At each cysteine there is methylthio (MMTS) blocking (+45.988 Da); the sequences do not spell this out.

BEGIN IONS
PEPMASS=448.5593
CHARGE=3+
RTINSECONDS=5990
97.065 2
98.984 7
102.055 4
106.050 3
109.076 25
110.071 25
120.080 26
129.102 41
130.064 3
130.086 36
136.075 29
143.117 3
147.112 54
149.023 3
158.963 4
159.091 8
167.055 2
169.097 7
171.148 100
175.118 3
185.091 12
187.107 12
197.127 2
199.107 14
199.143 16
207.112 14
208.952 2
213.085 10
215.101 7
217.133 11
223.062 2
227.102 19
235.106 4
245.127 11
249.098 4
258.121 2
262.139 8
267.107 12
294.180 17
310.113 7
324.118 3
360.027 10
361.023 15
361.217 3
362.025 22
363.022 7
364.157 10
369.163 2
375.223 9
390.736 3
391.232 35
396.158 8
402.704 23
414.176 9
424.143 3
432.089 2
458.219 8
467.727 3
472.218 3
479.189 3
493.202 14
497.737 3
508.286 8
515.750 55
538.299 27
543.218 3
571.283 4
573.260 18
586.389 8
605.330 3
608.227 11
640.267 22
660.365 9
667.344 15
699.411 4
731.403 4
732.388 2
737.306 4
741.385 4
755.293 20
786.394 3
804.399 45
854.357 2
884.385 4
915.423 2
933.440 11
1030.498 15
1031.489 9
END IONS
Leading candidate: VVDPEHEFPFK
Probability correct: 0.99
Molecular formula: C64H90N14O18
Theoretical neutral mass: 1342.6558 Da
Explained intensity: 69%
Bond coverage: 9 of 10
Source protein: E4 ubiquitin-protein ligase UFD2 (UFD2, P54860)
Position in protein: 483-493
Neutral mass: 1342.656 Da
Residues whose order the peaks leave open: none
Fragment assignments: {"147.112": "y1", "294.180": "y2", "391.232": "y3", "538.299": "y4", "667.344": "y5", "804.399": "y6", "402.704": "y6 2+", "933.440": "y7", "1030.498": "y8", "515.750": "y8 2+", "573.260": "y9 2+", "199.143": "b2", "129.102": "y1-H2O", "130.086": "y1-NH3", "786.394": "y6-H2O", "915.423": "y7-H2O", "458.219": "y7-H2O 2+", "171.148": "a2", "185.091": "internal DP-CO", "187.107": "internal VD-CO", "199.107": "internal PE-CO", "213.085": "internal DP", "215.101": "internal VD", "217.133": "internal FP-CO", "227.102": "internal PE", "245.127": "internal FP", "249.098": "internal EH-H2O", "267.107": "internal EH", "364.157": "internal PEH", "414.176": "internal HEF", "479.189": "internal DPEH", "493.202": "internal PEHE", "543.218": "internal EHEF", "640.267": "internal PEHEF", "102.055": "imm E", "110.071": "imm H", "120.080": "imm F"}

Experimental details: Source species: Saccharomyces cerevisiae. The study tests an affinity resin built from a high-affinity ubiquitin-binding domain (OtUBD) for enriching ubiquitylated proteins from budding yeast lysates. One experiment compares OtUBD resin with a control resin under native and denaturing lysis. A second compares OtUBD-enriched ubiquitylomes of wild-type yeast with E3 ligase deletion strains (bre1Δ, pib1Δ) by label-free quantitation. Recorded for this sample: material: whole cell lysate, affinity pulldown eluate; medium: YPD; time: mid-exponential phase. The digesting enzyme was trypsin. Instrument: Q Exactive.